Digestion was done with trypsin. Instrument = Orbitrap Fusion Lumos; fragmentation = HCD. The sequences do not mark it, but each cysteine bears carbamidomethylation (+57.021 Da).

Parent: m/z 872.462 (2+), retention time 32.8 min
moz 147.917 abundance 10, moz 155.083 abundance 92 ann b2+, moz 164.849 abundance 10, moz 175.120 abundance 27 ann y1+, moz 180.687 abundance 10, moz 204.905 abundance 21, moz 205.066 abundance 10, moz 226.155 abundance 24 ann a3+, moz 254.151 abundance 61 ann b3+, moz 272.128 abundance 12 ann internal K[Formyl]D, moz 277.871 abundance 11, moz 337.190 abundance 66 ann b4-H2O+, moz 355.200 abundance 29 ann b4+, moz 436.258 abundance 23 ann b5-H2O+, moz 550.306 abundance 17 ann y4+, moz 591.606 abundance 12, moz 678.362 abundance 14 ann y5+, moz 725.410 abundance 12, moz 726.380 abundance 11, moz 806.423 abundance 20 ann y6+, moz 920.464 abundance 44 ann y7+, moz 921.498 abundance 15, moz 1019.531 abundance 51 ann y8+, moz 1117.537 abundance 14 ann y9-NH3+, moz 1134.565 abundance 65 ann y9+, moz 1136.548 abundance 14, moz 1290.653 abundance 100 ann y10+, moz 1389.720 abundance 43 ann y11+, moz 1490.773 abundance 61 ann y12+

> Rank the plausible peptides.
PGVTVK[Formyl]DVNQQEFVR - probable, 90%

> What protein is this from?
Small ribosomal subunit protein eS19 (RPS19, P39019, Homo sapiens), residues 2 to 16.

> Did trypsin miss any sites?
No, none.

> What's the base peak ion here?
At m/z 1290.653 the ion is y10+, which denotes the last 10 residues (KDVNQQEFVR), charge 1+.

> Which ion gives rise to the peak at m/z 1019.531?
mz=1019.531; ion=y8+; description=the last 8 residues (VNQQEFVR), charge 1+